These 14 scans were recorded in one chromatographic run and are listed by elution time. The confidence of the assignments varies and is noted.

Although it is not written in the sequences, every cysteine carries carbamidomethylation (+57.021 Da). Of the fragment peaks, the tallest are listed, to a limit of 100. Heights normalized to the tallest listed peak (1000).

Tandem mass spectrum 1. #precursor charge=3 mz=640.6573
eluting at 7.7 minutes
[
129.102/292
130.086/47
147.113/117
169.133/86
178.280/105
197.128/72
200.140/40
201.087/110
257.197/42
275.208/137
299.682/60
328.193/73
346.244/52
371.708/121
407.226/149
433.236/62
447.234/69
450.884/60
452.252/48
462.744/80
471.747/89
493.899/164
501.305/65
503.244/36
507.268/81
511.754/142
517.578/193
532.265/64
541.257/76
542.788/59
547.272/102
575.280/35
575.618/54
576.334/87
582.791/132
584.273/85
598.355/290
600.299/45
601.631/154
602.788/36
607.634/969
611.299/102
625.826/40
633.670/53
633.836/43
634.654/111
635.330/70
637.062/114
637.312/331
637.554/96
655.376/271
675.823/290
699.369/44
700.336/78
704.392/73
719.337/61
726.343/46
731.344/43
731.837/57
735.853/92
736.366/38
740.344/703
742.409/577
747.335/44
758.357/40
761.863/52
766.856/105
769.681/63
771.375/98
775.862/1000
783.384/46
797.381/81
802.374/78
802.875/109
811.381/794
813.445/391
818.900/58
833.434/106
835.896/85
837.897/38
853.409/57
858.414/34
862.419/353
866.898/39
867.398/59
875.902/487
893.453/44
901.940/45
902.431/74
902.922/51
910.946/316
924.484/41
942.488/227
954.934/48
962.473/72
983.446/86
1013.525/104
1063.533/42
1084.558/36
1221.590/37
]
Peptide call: VPSAKTN(+0.98)GTTEEQTEAKK (0.98)
Peak annotations: [(147.113, "y1"), (275.208, "y2"), (346.244, "y3"), (576.334, "y5"), (704.392, "y6"), (833.434, "y7"), (962.473, "y8"), (1063.533, "y9"), (532.265, "y9++"), (582.791, "y10++"), (1221.590, "y11"), (611.299, "y11++"), (719.337, "y13++"), (783.384, "y14++"), (818.900, "y15++"), (862.419, "y16++"), (575.280, "y16+++"), (910.946, "y17++"), (607.634, "y17+++"), (197.128, "b2"), (699.369, "b7"), (129.102, "y1-H2O"), (130.086, "y1-NH3"), (257.197, "y2-H2O"), (602.788, "y11-NH3++"), (853.409, "y16-H2O++"), (901.940, "y17-H2O++"), (902.431, "y17-NH3++"), (169.133, "a2"), (634.654, "p-H2O+++"), (575.618, "y16+++ isotope")]

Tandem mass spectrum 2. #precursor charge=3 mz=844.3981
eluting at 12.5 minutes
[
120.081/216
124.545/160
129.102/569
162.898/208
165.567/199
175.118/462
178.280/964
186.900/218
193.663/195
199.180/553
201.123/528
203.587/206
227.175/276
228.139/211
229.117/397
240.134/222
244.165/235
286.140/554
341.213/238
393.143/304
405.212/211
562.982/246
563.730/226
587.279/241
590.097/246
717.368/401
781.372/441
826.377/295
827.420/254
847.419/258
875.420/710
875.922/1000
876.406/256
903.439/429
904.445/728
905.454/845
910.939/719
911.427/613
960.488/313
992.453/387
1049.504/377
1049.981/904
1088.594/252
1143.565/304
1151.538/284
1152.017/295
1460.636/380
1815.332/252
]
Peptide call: VEGFNYAGMGNSTNKKDAQSNAAR picked at isotope +1 (0.90)
Peak annotations: [(175.118, "y1"), (717.368, "y7"), (960.488, "y9"), (1088.594, "y10"), (781.372, "y15++"), (875.420, "y17++"), (910.939, "y18++"), (992.453, "y19++"), (1049.504, "y20++"), (1151.538, "y22++"), (229.117, "b2"), (286.140, "b3"), (201.123, "a2"), (120.081, "imm(F)"), (875.922, "y17++ isotope")]

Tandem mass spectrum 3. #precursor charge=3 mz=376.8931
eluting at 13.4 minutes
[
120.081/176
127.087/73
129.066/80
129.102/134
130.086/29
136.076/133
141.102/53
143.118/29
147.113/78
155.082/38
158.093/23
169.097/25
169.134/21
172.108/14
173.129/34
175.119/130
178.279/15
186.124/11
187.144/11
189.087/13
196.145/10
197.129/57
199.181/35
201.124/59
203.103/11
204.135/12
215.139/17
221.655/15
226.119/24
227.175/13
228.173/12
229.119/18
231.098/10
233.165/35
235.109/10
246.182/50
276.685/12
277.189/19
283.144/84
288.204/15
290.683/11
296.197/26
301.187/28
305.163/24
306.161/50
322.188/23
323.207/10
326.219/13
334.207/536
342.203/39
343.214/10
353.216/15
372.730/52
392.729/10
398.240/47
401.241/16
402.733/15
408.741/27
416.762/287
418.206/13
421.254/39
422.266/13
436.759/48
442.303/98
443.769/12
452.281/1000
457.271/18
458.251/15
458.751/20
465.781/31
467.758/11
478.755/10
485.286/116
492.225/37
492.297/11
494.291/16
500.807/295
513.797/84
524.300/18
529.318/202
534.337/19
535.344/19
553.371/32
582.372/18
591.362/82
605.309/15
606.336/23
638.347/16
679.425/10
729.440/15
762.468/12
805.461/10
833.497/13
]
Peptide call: AGPAGR(+28.03)GLVFR (0.90)
Peak annotations: [(175.119, "y1"), (322.188, "y2"), (421.254, "y3"), (534.337, "y4"), (591.362, "y5"), (416.762, "y7++"), (452.281, "y8++"), (500.807, "y9++"), (334.207, "y9+++"), (529.318, "y10++"), (353.216, "y10+++"), (129.066, "b2"), (226.119, "b3"), (158.093, "y1-NH3"), (305.163, "y2-NH3"), (443.769, "y8-NH3++"), (492.297, "y9-NH3++"), (127.087, "int(GP-CO)"), (141.102, "int(PA-CO)"), (155.082, "int(GP)"), (169.097, "int(PA)"), (120.081, "imm(F)")]

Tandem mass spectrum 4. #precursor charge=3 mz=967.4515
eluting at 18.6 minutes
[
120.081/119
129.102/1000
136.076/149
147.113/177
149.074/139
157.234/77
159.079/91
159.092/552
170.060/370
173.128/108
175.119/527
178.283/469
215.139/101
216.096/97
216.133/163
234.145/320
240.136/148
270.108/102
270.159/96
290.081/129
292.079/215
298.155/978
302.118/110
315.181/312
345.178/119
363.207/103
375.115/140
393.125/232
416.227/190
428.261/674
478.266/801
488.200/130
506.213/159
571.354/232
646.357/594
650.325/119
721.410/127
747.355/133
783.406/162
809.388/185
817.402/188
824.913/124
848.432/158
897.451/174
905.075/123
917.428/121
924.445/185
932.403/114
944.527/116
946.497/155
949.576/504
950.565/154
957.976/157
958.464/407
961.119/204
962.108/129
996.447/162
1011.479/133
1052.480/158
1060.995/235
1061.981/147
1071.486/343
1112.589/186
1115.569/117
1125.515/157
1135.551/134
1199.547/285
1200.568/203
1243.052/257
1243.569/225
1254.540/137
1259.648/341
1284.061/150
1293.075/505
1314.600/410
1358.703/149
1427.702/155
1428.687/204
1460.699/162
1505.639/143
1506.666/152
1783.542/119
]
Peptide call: WKTSFEEGTGECEVFSKNHPAPFSK picked at isotope +1 (0.99)
Peak annotations: [(147.113, "y1"), (234.145, "y2"), (478.266, "y4"), (646.357, "y6"), (783.406, "y7"), (897.451, "y8"), (1112.589, "y10"), (1259.648, "y11"), (1358.703, "y12"), (917.428, "y16++"), (1060.995, "y19++"), (1125.515, "y20++"), (1293.075, "y23++"), (315.181, "b2"), (416.227, "b3"), (650.325, "b5"), (129.102, "y1-H2O"), (216.133, "y2-H2O"), (363.207, "y3-H2O"), (1052.480, "y19-NH3++"), (1284.061, "y23-H2O++"), (298.155, "b2-NH3"), (961.119, "p-H2O+++"), (216.096, "int(GTG)"), (120.081, "imm(F)"), (159.092, "imm(W)")]

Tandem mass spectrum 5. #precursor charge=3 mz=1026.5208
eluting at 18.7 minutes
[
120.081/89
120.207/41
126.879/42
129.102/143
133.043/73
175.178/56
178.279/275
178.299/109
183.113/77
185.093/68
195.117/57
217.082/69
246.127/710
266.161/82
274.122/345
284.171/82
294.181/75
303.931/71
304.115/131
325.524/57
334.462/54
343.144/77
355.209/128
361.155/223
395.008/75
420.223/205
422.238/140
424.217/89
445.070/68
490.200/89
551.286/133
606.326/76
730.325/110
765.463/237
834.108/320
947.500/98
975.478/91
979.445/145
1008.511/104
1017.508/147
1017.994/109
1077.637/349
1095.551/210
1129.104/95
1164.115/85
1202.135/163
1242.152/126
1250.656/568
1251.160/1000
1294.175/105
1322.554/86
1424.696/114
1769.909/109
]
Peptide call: CLSESPPVQEGPAAQATFEPSKPLSIAHK picked at isotope +1 (0.90)
Peak annotations: [(284.171, "y2"), (355.209, "y3"), (765.463, "y7"), (1077.637, "y10"), (1202.135, "y23++"), (1250.656, "y24++"), (1294.175, "y25++"), (274.122, "b2"), (361.155, "b3"), (490.200, "b4"), (129.102, "y1-H2O"), (266.161, "y2-H2O"), (1095.551, "y21-NH3++"), (1242.152, "y24-NH3++"), (343.144, "b3-H2O"), (133.043, "a1"), (246.127, "a2"), (185.093, "int(SP)"), (217.082, "int(SE)"), (294.181, "int(PPV)"), (304.115, "int(SES)"), (422.238, "int(PPVQ)"), (551.286, "int(PPVQE)"), (120.081, "imm(F)"), (1251.160, "y24++ isotope")]

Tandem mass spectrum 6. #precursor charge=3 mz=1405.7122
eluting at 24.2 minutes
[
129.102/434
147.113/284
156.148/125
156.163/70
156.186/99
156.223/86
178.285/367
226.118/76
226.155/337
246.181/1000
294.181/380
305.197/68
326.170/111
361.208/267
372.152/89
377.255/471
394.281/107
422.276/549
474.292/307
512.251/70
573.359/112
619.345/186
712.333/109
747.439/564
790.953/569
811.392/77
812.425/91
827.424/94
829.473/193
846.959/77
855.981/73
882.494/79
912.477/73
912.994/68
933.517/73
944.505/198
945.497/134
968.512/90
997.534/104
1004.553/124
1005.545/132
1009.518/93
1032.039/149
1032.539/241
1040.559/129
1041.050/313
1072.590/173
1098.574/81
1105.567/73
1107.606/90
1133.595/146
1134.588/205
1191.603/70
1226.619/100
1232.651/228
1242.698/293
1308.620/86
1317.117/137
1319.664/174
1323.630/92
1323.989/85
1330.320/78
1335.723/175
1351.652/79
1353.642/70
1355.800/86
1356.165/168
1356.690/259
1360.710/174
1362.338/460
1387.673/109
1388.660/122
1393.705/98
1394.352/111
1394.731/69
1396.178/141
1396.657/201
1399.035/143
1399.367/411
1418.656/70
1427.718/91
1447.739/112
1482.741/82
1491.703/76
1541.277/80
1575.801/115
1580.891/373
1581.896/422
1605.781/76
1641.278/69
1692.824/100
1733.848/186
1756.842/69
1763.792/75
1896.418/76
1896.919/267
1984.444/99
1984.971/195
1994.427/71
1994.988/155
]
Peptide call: KPPVPLDWAEVQSQGEANADQQN(+0.98)EPQLGLKDQQVLDVK picked at isotope +2 (0.55); else KPPVPLDWAEVQSQGEAN(+0.98)ADQQNEPQLGLKDQQVLDVK picked at isotope +2 (0.15); else KPPVPLDWAEVQSQGEANADQ(+0.98)QNEPQLGLKDQQVLDVK picked at isotope +2 (0.10); else KPPVPLDWAEVQSQGEANADQQ(+0.98)NEPQLGLKDQQVLDVK picked at isotope +2 (0.05)
Peak annotations, assuming the first: [(147.113, "y1"), (246.181, "y2"), (361.208, "y3"), (474.292, "y4"), (573.359, "y5"), (829.473, "y7"), (944.505, "y8"), (1072.590, "y9"), (1242.698, "y11"), (1355.800, "y12"), (1580.891, "y14"), (790.953, "y14++"), (912.994, "y16++"), (1041.050, "y18++"), (1098.574, "y19++"), (1226.619, "y22++"), (1319.664, "y24++"), (1733.848, "y31++"), (1896.418, "y34++"), (1362.338, "y37+++"), (226.155, "b2"), (422.276, "b4"), (747.439, "b7"), (933.517, "b8"), (1004.553, "b9"), (1133.595, "b10"), (1232.651, "b11"), (1360.710, "b12"), (1447.739, "b13"), (1575.801, "b14"), (1009.518, "b19++"), (1317.117, "b24++"), (1692.824, "b31++"), (1756.842, "b32++"), (1984.444, "b36++"), (129.102, "y1-H2O"), (846.959, "y15-NH3++"), (968.512, "y17-NH3++"), (1032.039, "y18-H2O++"), (1032.539, "y18-NH3++"), (1418.656, "y26-NH3++"), (1482.741, "y27-NH3++"), (305.197, "b3-H2O"), (1308.620, "b24-NH3++"), (394.281, "a4"), (1399.035, "p-H2O+++"), (1399.367, "p-NH3+++"), (226.118, "int(PQ)"), (294.181, "int(PPV)"), (326.170, "int(PLD)"), (372.152, "int(DQQ)"), (512.251, "int(PLDW)"), (619.345, "int(PPVPLD)"), (712.333, "int(PLDWAE)"), (1581.896, "y14 isotope"), (1896.919, "y34++ isotope")]

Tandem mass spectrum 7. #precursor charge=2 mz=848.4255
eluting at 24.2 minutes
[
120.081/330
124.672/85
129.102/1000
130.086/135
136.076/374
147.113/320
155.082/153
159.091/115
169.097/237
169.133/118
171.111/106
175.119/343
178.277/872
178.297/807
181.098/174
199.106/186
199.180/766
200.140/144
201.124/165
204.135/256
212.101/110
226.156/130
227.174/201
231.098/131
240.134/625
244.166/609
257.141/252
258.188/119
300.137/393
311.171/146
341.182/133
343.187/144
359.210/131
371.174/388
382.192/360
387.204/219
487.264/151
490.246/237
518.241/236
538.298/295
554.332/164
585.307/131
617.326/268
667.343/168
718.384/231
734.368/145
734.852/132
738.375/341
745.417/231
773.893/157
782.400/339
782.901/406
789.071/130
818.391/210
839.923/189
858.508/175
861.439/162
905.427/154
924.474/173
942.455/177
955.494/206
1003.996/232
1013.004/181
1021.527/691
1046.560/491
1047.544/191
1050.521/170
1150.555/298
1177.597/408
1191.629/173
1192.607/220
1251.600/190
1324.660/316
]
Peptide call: MPAAFMGMLKGENLGK picked at isotope +1 (0.99)
Peak annotations: [(147.113, "y1"), (204.135, "y2"), (617.326, "y6"), (745.417, "y7"), (858.508, "y8"), (1046.560, "y10"), (1177.597, "y11"), (1324.660, "y12"), (782.400, "y15++"), (300.137, "b3"), (371.174, "b4"), (518.241, "b5"), (129.102, "y1-H2O"), (130.086, "y1-NH3"), (773.893, "y15-NH3++"), (490.246, "a5"), (240.134, "int(PAA)"), (387.204, "int(PAAF)"), (120.081, "imm(F)"), (782.901, "y15++ isotope")]

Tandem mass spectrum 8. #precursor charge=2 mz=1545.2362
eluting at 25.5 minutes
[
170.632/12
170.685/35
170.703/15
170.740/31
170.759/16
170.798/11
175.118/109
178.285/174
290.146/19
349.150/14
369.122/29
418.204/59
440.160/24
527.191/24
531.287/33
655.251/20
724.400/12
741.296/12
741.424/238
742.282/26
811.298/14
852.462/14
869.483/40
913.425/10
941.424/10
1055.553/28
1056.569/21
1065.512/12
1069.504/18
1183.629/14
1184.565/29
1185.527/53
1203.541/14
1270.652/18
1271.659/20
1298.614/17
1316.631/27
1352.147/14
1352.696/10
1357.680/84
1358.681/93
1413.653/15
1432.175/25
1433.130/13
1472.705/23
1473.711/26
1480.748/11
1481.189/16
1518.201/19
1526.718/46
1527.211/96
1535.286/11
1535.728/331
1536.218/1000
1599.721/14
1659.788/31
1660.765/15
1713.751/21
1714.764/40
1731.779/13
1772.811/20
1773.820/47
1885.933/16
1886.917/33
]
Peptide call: QPCASQSSLKDIN(+0.98)WDSSQWQPLIQDR picked at isotope +1 (0.90)
Peak annotations: [(175.118, "y1"), (290.146, "y2"), (418.204, "y3"), (531.287, "y4"), (741.424, "y6"), (869.483, "y7"), (1055.553, "y8"), (1183.629, "y9"), (1270.652, "y10"), (1357.680, "y11"), (1472.705, "y12"), (1773.820, "y14"), (1886.917, "y15"), (1065.512, "y17++"), (1316.631, "y22++"), (1352.147, "y23++"), (1432.175, "y24++"), (1731.779, "b15"), (724.400, "y6-NH3"), (852.462, "y7-NH3"), (369.122, "b3-NH3"), (440.160, "b4-NH3"), (527.191, "b5-NH3"), (655.251, "b6-NH3"), (741.296, "b7-H2O"), (742.282, "b7-NH3"), (941.424, "b9-H2O"), (1069.504, "b10-H2O"), (1185.527, "b11-NH3"), (1298.614, "b12-NH3"), (1599.721, "b14-NH3"), (1713.751, "b15-H2O"), (1535.728, "p-H2O++"), (1536.218, "p-NH3++"), (1271.659, "y10 isotope"), (1358.681, "y11 isotope"), (1473.711, "y12 isotope"), (1714.764, "b15-H2O isotope")]

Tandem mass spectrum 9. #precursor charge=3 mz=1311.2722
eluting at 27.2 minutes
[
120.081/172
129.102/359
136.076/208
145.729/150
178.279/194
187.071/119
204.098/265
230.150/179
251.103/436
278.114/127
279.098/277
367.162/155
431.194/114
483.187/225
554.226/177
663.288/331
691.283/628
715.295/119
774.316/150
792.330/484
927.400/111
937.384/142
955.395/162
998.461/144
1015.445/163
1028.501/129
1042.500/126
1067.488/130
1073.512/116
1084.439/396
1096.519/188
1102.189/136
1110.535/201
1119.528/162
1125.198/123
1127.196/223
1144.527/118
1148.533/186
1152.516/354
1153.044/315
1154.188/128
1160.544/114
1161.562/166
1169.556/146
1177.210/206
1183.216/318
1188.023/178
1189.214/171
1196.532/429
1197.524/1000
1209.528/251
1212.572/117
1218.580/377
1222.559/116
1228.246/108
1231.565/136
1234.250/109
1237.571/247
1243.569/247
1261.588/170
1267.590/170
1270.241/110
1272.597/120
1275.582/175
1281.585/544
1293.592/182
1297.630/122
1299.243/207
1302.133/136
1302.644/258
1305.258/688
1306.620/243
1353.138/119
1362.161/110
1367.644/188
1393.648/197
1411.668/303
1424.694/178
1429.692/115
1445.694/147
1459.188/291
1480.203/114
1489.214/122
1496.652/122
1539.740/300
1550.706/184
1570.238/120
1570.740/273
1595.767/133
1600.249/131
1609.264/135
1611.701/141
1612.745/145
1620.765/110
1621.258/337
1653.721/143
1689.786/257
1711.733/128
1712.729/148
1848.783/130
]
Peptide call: DYFGAHTYELLTKPGEFIHTNWTGHGGSVSSSSYNA picked at isotope +1 (0.40); else DYFGAHTYELLTKPGEFIHTN(+0.98)WTGHGGSVSSSSYNA (0.15); else none of these (0.45)
Peak annotations, assuming the first: [(204.098, "y2"), (367.162, "y3"), (715.295, "y7"), (1015.445, "y11"), (1209.528, "y13"), (1496.652, "y15"), (1711.733, "y17"), (1848.783, "y18"), (1196.532, "y23++"), (1367.644, "y26++"), (1570.238, "y29++"), (1620.765, "y30++"), (1272.597, "y35+++"), (279.098, "b2"), (483.187, "b4"), (554.226, "b5"), (691.283, "b6"), (792.330, "b7"), (955.395, "b8"), (1084.439, "b9"), (1197.524, "b10"), (1411.668, "b12"), (1539.740, "b13"), (1110.535, "b19++"), (187.071, "y2-NH3"), (1188.023, "y23-NH3++"), (1480.203, "y28-NH3++"), (774.316, "b7-H2O"), (937.384, "b8-H2O"), (1393.648, "b12-H2O"), (1302.133, "b22-H2O++"), (1353.138, "b23-NH3++"), (1550.706, "b28-NH3++"), (1600.249, "b29-NH3++"), (251.103, "a2"), (663.288, "a6"), (927.400, "a8"), (1305.258, "p-NH3+++"), (230.150, "int(TK)"), (278.114, "int(YN)"), (431.194, "int(PGEF)"), (120.081, "imm(F)"), (136.076, "imm(Y)"), (1302.644, "b22-H2O++ isotope"), (1570.740, "y29++ isotope"), (1621.258, "y30++ isotope"), (1712.729, "y17 isotope")]

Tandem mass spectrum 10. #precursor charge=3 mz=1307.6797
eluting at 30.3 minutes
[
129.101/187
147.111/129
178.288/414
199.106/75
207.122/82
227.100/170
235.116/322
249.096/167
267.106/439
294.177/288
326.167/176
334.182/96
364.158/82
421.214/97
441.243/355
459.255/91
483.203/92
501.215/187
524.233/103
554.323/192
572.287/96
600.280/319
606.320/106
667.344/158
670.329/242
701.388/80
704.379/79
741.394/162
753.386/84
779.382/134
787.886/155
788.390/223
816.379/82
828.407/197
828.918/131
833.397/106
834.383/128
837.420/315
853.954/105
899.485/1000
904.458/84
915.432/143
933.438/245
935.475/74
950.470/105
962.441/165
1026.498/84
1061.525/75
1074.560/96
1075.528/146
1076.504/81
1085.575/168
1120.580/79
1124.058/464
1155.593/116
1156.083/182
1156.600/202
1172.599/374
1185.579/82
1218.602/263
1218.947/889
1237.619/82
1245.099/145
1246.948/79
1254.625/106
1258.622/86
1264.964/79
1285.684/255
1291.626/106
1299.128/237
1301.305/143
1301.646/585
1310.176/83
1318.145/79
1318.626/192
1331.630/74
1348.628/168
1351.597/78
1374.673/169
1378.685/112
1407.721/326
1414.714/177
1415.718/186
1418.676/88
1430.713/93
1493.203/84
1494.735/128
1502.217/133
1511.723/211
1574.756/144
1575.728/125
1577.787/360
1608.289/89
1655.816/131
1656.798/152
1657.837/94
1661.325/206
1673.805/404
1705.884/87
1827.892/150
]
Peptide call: EHPHVSFVKLEAEAVPEVSEKYEISSVPTFLFFK picked at isotope +1 (0.90)
Peak annotations: [(147.111, "y1"), (294.177, "y2"), (441.243, "y3"), (554.323, "y4"), (701.388, "y5"), (899.485, "y7"), (1085.575, "y9"), (1172.599, "y10"), (1414.714, "y12"), (1577.787, "y13"), (1705.884, "y14"), (1075.528, "y18++"), (1124.058, "y19++"), (267.106, "b2"), (364.158, "b3"), (501.215, "b4"), (600.280, "b5"), (834.383, "b7"), (933.438, "b8"), (1061.525, "b9"), (1574.756, "b14"), (787.886, "b14++"), (837.420, "b15++"), (950.470, "b17++"), (1318.145, "b23++"), (1374.673, "b24++"), (129.101, "y1-H2O"), (1155.593, "y10-NH3"), (249.096, "b2-H2O"), (483.203, "b4-H2O"), (816.379, "b7-H2O"), (915.432, "b8-H2O"), (1156.600, "b10-H2O"), (1285.684, "b11-H2O"), (779.382, "b14-NH3++"), (1655.816, "b15-H2O"), (1656.798, "b15-NH3"), (828.407, "b15-H2O++"), (828.918, "b15-NH3++"), (1245.099, "b22-NH3++"), (1502.217, "b27-H2O++"), (572.287, "a5"), (1301.305, "p-H2O+++"), (1301.646, "p-NH3+++"), (326.167, "int(VPE)"), (334.182, "int(PHV)"), (421.214, "int(PHVS)"), (459.255, "int(PTFL)"), (606.320, "int(PTFLF)"), (667.344, "int(PHVSFV)"), (670.329, "int(PEVSEK)"), (753.386, "int(PTFLFF)"), (788.390, "b14++ isotope"), (1415.718, "y12 isotope")]

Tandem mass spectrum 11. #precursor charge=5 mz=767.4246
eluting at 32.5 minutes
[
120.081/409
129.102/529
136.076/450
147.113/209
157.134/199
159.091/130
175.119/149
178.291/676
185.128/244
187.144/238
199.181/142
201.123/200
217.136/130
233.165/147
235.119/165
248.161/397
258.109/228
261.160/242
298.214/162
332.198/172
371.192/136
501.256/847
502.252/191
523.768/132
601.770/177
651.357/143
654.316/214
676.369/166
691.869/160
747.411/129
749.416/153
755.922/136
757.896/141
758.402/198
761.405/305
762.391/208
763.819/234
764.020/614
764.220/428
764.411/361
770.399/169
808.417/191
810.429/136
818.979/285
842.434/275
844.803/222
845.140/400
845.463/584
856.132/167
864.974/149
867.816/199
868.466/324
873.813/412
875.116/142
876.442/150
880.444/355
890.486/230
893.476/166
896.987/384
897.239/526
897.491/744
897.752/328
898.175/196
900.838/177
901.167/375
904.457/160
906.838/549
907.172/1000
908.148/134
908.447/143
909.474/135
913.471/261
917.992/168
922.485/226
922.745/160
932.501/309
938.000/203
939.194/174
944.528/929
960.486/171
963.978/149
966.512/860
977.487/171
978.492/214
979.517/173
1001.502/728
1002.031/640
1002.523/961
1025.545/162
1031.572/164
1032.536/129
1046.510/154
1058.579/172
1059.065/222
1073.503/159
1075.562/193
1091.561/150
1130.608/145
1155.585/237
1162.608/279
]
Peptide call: unidentified

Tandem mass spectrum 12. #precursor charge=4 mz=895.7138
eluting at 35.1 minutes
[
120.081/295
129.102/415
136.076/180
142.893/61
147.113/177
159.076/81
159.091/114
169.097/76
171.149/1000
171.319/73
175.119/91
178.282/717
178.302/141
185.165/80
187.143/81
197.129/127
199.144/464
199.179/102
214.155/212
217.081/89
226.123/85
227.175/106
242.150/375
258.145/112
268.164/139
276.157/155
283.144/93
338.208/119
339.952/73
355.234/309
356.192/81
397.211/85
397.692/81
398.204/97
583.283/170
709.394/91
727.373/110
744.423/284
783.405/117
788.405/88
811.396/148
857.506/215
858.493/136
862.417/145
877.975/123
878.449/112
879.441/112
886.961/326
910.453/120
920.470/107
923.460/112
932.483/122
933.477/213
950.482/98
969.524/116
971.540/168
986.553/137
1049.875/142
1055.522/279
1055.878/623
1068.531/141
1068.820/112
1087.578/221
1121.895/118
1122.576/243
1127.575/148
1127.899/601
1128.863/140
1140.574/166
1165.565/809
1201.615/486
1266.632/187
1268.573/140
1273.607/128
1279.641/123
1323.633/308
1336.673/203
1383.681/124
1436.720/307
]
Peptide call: VVSEPAMGHSDLLELETKVNEVNTEINQLIEK picked at isotope +1 (0.80); else VVSEPAMGHSDLLELETKVN(+0.98)EVNTEINQLIEK (0.05); else none of these (0.15)
Peak annotations, assuming the first: [(147.113, "y1"), (276.157, "y2"), (744.423, "y6"), (857.506, "y7"), (986.553, "y8"), (1087.578, "y9"), (1055.522, "y28+++"), (1127.575, "y30+++"), (199.144, "b2"), (1336.673, "b13"), (129.102, "y1-H2O"), (258.145, "y2-H2O"), (969.524, "y8-NH3"), (268.164, "b3-H2O"), (397.211, "b4-H2O"), (171.149, "a2"), (355.234, "int(QLI)"), (356.192, "int(INQ)")]

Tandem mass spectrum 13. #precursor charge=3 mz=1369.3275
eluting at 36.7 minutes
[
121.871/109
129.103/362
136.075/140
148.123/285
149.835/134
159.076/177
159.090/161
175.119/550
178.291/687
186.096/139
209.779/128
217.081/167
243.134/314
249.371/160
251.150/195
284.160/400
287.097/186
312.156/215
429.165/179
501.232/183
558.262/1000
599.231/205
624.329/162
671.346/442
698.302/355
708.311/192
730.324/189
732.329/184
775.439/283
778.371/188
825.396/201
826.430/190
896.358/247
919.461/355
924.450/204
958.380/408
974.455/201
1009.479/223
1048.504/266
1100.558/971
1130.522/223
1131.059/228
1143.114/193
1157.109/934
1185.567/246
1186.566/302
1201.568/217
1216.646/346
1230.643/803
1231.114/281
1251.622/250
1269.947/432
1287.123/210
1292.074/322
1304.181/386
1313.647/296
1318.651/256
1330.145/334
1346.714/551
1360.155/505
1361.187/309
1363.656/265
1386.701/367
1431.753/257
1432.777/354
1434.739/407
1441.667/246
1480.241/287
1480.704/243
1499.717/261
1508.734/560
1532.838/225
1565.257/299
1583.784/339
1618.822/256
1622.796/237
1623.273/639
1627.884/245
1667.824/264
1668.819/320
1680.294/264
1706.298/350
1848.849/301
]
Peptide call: TSISEETIDN(+0.98)GWLSALQLEAVTYAAQQHETFLPNGDR (0.25); else TSISEETIDNGWLSALQLEAVTYAAQ(+0.98)QHETFLPNGDR (0.25); else TSISEETIDNGWLSALQLEAVTYAAQQ(+0.98)HETFLPNGDR (0.20); else TSISEETIDNGWLSALQ(+0.98)LEAVTYAAQQHETFLPNGDR (0.05); else none of these (0.25)
Peak annotations, assuming the first: [(175.119, "y1"), (558.262, "y5"), (671.346, "y6"), (919.461, "y8"), (1048.504, "y9"), (1185.567, "y10"), (1441.667, "y12"), (924.450, "y16++"), (1009.479, "y18++"), (1330.145, "y24++"), (1386.701, "y25++"), (1623.273, "y29++"), (1499.717, "y27-NH3++"), (284.160, "b3-H2O"), (730.324, "b7-H2O"), (1363.656, "p-NH3+++"), (287.097, "int(NGD)"), (136.075, "imm(Y)"), (159.090, "imm(W)"), (1186.566, "y10 isotope")]

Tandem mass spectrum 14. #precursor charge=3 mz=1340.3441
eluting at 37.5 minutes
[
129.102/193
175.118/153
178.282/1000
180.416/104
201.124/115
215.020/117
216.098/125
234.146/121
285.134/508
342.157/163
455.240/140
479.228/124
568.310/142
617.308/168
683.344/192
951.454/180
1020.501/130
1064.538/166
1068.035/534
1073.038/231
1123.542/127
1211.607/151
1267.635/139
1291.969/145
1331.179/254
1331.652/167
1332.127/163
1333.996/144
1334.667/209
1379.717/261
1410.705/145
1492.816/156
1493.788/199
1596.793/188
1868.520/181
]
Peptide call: FHGILDQGEGVLIIFDEPPVDKTYEAALETIQNMSK picked at isotope +1 (0.90)
Peak annotations: [(234.146, "y2"), (479.228, "y4"), (1334.667, "y12"), (1068.035, "y19++"), (285.134, "b2"), (342.157, "b3"), (455.240, "b4"), (683.344, "b6"), (1379.717, "b13"), (1492.816, "b14"), (129.102, "y1-H2O"), (1123.542, "y20-H2O++"), (1333.996, "p-H2O+++")]

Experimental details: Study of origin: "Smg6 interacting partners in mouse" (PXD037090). This sample is of Mus musculus origin. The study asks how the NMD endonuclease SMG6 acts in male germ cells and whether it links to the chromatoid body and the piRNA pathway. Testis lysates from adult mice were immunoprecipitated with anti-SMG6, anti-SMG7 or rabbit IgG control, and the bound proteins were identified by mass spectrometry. Conditions of this sample: material: chromatoid body from testis; genotype: Smg6 germ-cell conditional knockout (Ngn3-Cre); extract: DDX4 immunoprecipitation (chromatoid body isolation). The protease used was trypsin. Run on LTQ Orbitrap Elite, fragmented with HCD.